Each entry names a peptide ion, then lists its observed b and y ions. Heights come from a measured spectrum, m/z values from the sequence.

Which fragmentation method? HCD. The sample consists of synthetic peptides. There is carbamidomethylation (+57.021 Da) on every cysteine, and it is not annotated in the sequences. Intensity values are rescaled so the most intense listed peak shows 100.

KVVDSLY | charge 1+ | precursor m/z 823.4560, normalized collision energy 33
-----
  Masse 182.081, Int. 12 y1
  Masse 228.171, Int. 20 b2
  Masse 295.165, Int. 18 y2
  Masse 327.239, Int. 82 b3
  Masse 382.197, Int. 5 y3
  Masse 442.266, Int. 98 b4
  Masse 529.298, Int. 47 b5
  Masse 596.293, Int. 8 y5
  Masse 642.382, Int. 100 b6
-----

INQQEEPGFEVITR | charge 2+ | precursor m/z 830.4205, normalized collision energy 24
-----
  Masse 175.119, Int. 3 y1
  Masse 228.134, Int. 8 b2
  Masse 276.167, Int. 9 y2
  Masse 356.193, Int. 14 b3
  Masse 389.251, Int. 11 y3
  Masse 459.756, Int. 4 y8²⁺
  Masse 484.251, Int. 9 b4
  Masse 488.319, Int. 7 y4
  Masse 613.294, Int. 12 b5
  Masse 617.362, Int. 7 y5
  Masse 652.828, Int. 2 y11²⁺
  Masse 716.857, Int. 16 y12²⁺
  Masse 742.337, Int. 18 b6
  Masse 764.430, Int. 2 y6
  Masse 773.878, Int. 7 y13²⁺
  Masse 918.504, Int. 100 y8
  Masse 1043.479, Int. 2 b9
  Masse 1047.547, Int. 26 y9
  Masse 1172.522, Int. 1 b10
  Masse 1176.589, Int. 23 y10
  Masse 1271.590, Int. 2 b11
  Masse 1304.648, Int. 15 y11
  Masse 1384.674, Int. 1 b12
  Masse 1432.707, Int. 3 y12
-----

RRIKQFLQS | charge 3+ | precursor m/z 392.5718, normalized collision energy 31
-----
  Masse 106.050, Int. 42 y1
  Masse 157.108, Int. 2 b2²⁺
  Masse 234.108, Int. 5 y2
  Masse 277.698, Int. 4 b4²⁺
  Masse 313.210, Int. 2 b2
  Masse 341.727, Int. 27 b5²⁺
  Masse 415.261, Int. 74 b6²⁺
  Masse 426.294, Int. 4 b3
  Masse 471.803, Int. 100 b7²⁺
  Masse 535.833, Int. 41 b8²⁺
  Masse 554.389, Int. 1 b4
  Masse 682.447, Int. 3 b5
  Masse 829.516, Int. 3 b6
-----

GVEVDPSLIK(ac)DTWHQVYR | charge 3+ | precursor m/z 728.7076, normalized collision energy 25
-----
  Masse 157.097, Int. 28 b2
  Masse 175.119, Int. 2 y1
  Masse 286.140, Int. 28 b3
  Masse 385.208, Int. 6 b4
  Masse 437.251, Int. 2 y3
  Masse 500.235, Int. 3 b5
  Masse 637.817, Int. 6 y9²⁺
  Masse 694.359, Int. 13 y10²⁺
  Masse 702.368, Int. 2 y5
  Masse 750.902, Int. 3 y11²⁺
  Masse 794.418, Int. 7 y12²⁺
  Masse 842.944, Int. 100 y13²⁺
  Masse 900.457, Int. 68 y14²⁺
  Masse 949.992, Int. 45 y15²⁺
  Masse 989.495, Int. 3 y7
  Masse 1005.502, Int. 12 b17²⁺
  Masse 1014.513, Int. 37 y16²⁺
  Masse 1104.522, Int. 3 y8
  Masse 1274.628, Int. 6 y9
-----

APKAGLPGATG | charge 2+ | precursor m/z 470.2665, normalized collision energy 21
-----
  Masse 169.097, Int. 7 b2
  Masse 177.087, Int. 73 y2
  Masse 297.192, Int. 5 b3
  Masse 368.229, Int. 9 b4
  Masse 382.227, Int. 37 b9²⁺
  Masse 402.198, Int. 71 y5
  Masse 425.251, Int. 4 b5
  Masse 432.751, Int. 72 b10²⁺
  Masse 434.748, Int. 26 y10²⁺
  Masse 515.282, Int. 5 y6
  Masse 538.335, Int. 75 b6
  Masse 635.388, Int. 4 b7
  Masse 643.341, Int. 5 y8
  Masse 692.409, Int. 12 b8
  Masse 763.446, Int. 100 b9
  Masse 771.436, Int. 13 y9
  Masse 868.489, Int. 3 y10
-----

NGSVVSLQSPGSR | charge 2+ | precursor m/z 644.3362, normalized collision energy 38
-----
  Masse 172.072, Int. 25 b2
  Masse 175.119, Int. 10 y1
  Masse 259.104, Int. 23 b3
  Masse 319.172, Int. 2 y3
  Masse 358.172, Int. 7 b4
  Masse 416.225, Int. 29 y4
  Masse 457.241, Int. 2 b5
  Masse 503.257, Int. 30 y5
  Masse 631.316, Int. 28 y6
  Masse 744.400, Int. 24 y7
  Masse 831.432, Int. 100 y8
  Masse 930.500, Int. 76 y9
  Masse 1029.569, Int. 20 y10
  Masse 1116.601, Int. 5 y11
-----

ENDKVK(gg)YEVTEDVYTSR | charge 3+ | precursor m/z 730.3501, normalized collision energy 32
-----
  Masse 175.119, Int. 8 y1
  Masse 244.093, Int. 3 b2
  Masse 262.151, Int. 5 y2
  Masse 359.120, Int. 2 b3
  Masse 363.199, Int. 15 y3
  Masse 485.727, Int. 2 y8²⁺
  Masse 487.215, Int. 3 b4
  Masse 526.262, Int. 46 y4
  Masse 560.767, Int. 1 b8²⁺
  Masse 586.283, Int. 13 b5
  Masse 610.301, Int. 2 b9²⁺
  Masse 625.330, Int. 47 y5
  Masse 660.825, Int. 2 b10²⁺
  Masse 740.357, Int. 68 y6
  Masse 828.421, Int. 9 b6
  Masse 869.400, Int. 59 y7
  Masse 915.965, Int. 2 y14²⁺
  Masse 970.448, Int. 100 y8
  Masse 973.479, Int. 5 y15²⁺
  Masse 991.484, Int. 6 b7
  Masse 1030.500, Int. 2 y16²⁺
  Masse 1069.516, Int. 30 y9
  Masse 1120.527, Int. 9 b8
  Masse 1198.559, Int. 11 y10
  Masse 1219.595, Int. 4 b9
  Masse 1361.622, Int. 7 y11
  Masse 1603.760, Int. 1 y12
-----

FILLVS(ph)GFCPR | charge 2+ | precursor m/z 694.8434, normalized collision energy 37
-----
  Masse 175.119, Int. 20 y1
  Masse 261.160, Int. 100 b2
  Masse 272.172, Int. 25 y2
  Masse 374.244, Int. 47 b3
  Masse 432.202, Int. 17 y3
  Masse 636.292, Int. 32 y5
  Masse 803.291, Int. 11 y6
  Masse 1128.527, Int. 6 y9
-----

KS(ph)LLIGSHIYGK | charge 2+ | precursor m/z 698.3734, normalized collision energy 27
-----
  Masse 147.113, Int. 41 y1
  Masse 204.134, Int. 32 y2
  Masse 296.101, Int. 14 b2
  Masse 367.198, Int. 64 y3
  Masse 458.736, Int. 9 b8²⁺
  Masse 480.282, Int. 13 y4
  Masse 494.285, Int. 8 y9²⁺
  Masse 515.278, Int. 8 b9²⁺
  Masse 522.269, Int. 5 b4
  Masse 596.810, Int. 4 b10²⁺
  Masse 617.341, Int. 10 y5
  Masse 625.321, Int. 10 b11²⁺
  Masse 634.326, Int. 43 y11²⁺
  Masse 635.353, Int. 7 b5
  Masse 704.373, Int. 10 y6
  Masse 761.394, Int. 100 y7
  Masse 874.478, Int. 51 y8
  Masse 916.465, Int. 5 b8
  Masse 987.562, Int. 22 y9
  Masse 1029.549, Int. 10 b9
  Masse 1100.646, Int. 40 y10
  Masse 1192.613, Int. 7 b10
  Masse 1267.645, Int. 12 y11
-----

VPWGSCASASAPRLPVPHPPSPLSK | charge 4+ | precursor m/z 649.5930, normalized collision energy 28
-----
  Masse 147.113, Int. 22 y1
  Masse 197.128, Int. 33 b2
  Masse 234.145, Int. 17 y2
  Masse 363.213, Int. 100 y7²⁺
  Masse 383.208, Int. 11 b3
  Masse 480.269, Int. 11 y9²⁺
  Masse 624.318, Int. 33 b18³⁺
  Masse 628.366, Int. 33 y6
  Masse 690.370, Int. 11 y20³⁺
  Masse 719.381, Int. 11 y21³⁺
  Masse 720.856, Int. 17 b14²⁺
  Masse 725.419, Int. 94 y7
  Masse 738.388, Int. 50 y22³⁺
  Masse 769.383, Int. 28 b15²⁺
  Masse 788.076, Int. 11 b23³⁺
  Masse 796.967, Int. 11 y15²⁺
  Masse 800.414, Int. 44 y23³⁺
  Masse 818.917, Int. 67 b16²⁺
  Masse 832.765, Int. 11 y24³⁺
  Masse 840.483, Int. 22 y16²⁺
  Masse 867.443, Int. 11 b17²⁺
  Masse 919.518, Int. 28 y18²⁺
  Masse 935.973, Int. 28 b18²⁺
  Masse 955.036, Int. 17 y19²⁺
  Masse 959.531, Int. 11 y9
  Masse 1035.052, Int. 11 y20²⁺
  Masse 1107.078, Int. 6 y22²⁺
-----

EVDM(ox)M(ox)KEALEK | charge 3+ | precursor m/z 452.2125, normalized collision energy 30
-----
  Masse 147.113, Int. 49 y1
  Masse 276.155, Int. 23 y2
  Masse 359.211, Int. 6 y6²⁺
  Masse 389.239, Int. 23 y3
  Masse 432.728, Int. 21 y7²⁺
  Masse 460.277, Int. 40 y4
  Masse 506.246, Int. 35 y8²⁺
  Masse 563.760, Int. 100 y9²⁺
  Masse 589.319, Int. 31 y5
  Masse 613.294, Int. 2 y10²⁺
  Masse 717.414, Int. 12 y6
  Masse 864.450, Int. 6 y7
-----

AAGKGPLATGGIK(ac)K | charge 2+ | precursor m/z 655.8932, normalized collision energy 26
-----
  Masse 143.081, Int. 2 b2
  Masse 147.113, Int. 9 y1
  Masse 317.218, Int. 18 y2
  Masse 328.198, Int. 22 b4
  Masse 385.219, Int. 19 b5
  Masse 430.302, Int. 1 y3
  Masse 487.324, Int. 1 y4
  Masse 544.345, Int. 9 y5
  Masse 556.345, Int. 13 y11²⁺
  Masse 582.840, Int. 4 b13²⁺
  Masse 584.856, Int. 45 y12²⁺
  Masse 595.356, Int. 8 b7
  Masse 620.375, Int. 9 y13²⁺
  Masse 645.393, Int. 18 y6
  Masse 666.393, Int. 9 b8
  Masse 716.430, Int. 16 y7
  Masse 767.441, Int. 5 b9
  Masse 829.514, Int. 2 y8
  Masse 926.567, Int. 43 y9
  Masse 983.588, Int. 100 y10
  Masse 994.568, Int. 12 b12
  Masse 1164.674, Int. 12 b13
  Masse 1168.705, Int. 5 y12
-----

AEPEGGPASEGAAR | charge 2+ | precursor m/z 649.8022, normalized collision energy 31
-----
  Masse 175.119, Int. 8 y1
  Masse 201.087, Int. 7 b2
  Masse 246.156, Int. 5 y2
  Masse 298.140, Int. 74 b3
  Masse 374.215, Int. 20 y4
  Masse 379.693, Int. 5 y8²⁺
  Masse 427.182, Int. 23 b4
  Masse 484.204, Int. 7 b5
  Masse 501.236, Int. 30 y11²⁺
  Masse 503.257, Int. 10 y5
  Masse 541.225, Int. 9 b6
  Masse 590.289, Int. 26 y6
  Masse 661.326, Int. 7 y7
  Masse 758.379, Int. 46 y8
  Masse 815.401, Int. 30 y9
  Masse 872.422, Int. 84 y10
  Masse 1001.465, Int. 100 y11
-----